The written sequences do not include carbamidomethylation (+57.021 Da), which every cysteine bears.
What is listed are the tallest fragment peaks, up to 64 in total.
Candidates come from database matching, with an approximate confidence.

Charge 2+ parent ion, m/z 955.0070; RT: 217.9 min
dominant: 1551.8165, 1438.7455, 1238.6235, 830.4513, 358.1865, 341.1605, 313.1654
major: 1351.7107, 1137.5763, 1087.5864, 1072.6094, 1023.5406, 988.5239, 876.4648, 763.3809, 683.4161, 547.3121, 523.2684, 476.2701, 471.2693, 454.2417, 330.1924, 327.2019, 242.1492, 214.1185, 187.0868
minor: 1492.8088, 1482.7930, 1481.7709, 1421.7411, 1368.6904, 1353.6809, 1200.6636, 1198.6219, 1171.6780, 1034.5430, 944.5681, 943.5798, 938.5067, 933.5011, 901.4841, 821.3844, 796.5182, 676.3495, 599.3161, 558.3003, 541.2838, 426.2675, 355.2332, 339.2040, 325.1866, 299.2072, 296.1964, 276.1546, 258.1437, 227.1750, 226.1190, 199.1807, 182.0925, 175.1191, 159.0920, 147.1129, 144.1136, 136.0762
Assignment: (carb)-KWISLTNFISEATVEK (0.98)
Mods: carbamylation on the N-terminus
Share of listed intensity explained: 57%
Cleavages seen: 13 of 15
Protein: Protein AAR2 homolog (AAR2, Q9Y312)
Neutral mass: 1907.999 Da
Order not shown by the fragments: K1-W2, T13-V14
Peak identities:
m/z 144.11: a1
m/z 147.11: y1
m/z 159.09: imm(W)
m/z 258.14: y2-H2O
m/z 276.15: y2
m/z 330.19: a2
m/z 341.16: b2-NH3
m/z 358.19: b2
m/z 454.24: b3-NH3
m/z 471.27: b3
m/z 476.27: y4
m/z 547.31: y5
m/z 558.30: b4
m/z 676.35: y6
m/z 763.38: y7
m/z 876.46: y8
m/z 1023.54: y9
m/z 1137.58: y10
m/z 1238.62: y11
m/z 1351.71: y12
m/z 1438.75: y13
m/z 1551.82: y14
Looks chimeric with: QLTAGQPLQLQGSVLQIVSAPGQPYLR, charge 3, m/z 954.87; its peaks: y1 175.12, b2 242.15, b6 599.32, y7 830.45, y8 901.48, y9 988.52, y10 1087.59, y11 1200.66

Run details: The specimen is from Homo sapiens. Sample conditions: strain: LoVo. The peptides result from digestion with trypsin. Fragmented using HCD.